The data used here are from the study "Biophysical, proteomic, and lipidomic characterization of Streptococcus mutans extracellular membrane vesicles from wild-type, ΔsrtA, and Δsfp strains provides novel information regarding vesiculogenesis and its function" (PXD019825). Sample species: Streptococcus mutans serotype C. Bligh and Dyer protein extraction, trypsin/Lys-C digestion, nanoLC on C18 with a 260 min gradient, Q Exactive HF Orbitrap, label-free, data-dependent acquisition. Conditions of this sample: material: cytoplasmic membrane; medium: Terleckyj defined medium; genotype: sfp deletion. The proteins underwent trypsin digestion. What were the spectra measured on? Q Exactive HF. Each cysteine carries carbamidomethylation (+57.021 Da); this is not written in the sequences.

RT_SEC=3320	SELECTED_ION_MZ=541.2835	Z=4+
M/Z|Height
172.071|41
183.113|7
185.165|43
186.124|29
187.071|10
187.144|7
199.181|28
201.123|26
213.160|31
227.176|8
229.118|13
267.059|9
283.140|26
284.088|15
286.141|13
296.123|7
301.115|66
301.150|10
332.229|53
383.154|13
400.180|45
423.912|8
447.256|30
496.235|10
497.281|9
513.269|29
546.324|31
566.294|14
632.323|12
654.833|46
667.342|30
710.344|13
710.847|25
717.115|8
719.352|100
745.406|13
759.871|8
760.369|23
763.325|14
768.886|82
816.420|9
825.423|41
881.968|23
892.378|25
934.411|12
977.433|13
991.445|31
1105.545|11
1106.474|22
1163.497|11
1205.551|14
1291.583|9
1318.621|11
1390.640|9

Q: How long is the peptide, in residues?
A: 19 residues in total.

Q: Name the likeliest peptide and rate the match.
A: {"NGEVLLVENTRFEDVDGKK": 0.99}

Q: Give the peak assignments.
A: 172.07 b2, 185.17 int VL-CO, 186.12 int GK, 187.07 int GE, 199.18 int LL-CO, 201.12 int EV-CO, 213.16 int VL, 227.18 int LL, 229.12 int EV, 284.09 b3-NH3, 286.14 int GEV, 301.12 b3, 301.15 int DGK, 332.23 y3, 383.15 b4-NH3, 400.18 b4, 447.26 y4, 496.24 b5-NH3, 513.27 b5, 546.32 y5, 654.83 y11^2, 710.34 y12-H2O^2, 719.35 y12^2, 760.37 y13-NH3^2, 768.89 y13^2, 816.42 y14-H2O^2, 825.42 y14^2, 881.97 y15^2

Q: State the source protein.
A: Phosphoglycerate kinase (pgk, Q8DVV2), residues 109 to 127.

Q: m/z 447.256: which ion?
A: At m/z 447.256 the ion is y4, which denotes the last 4 residues (DGKK), charge 1+.

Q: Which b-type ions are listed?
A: b2, b3, b4 and b5.

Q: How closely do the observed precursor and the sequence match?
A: Since the calculated m/z is 541.2827, the error works out to +1.6 ppm.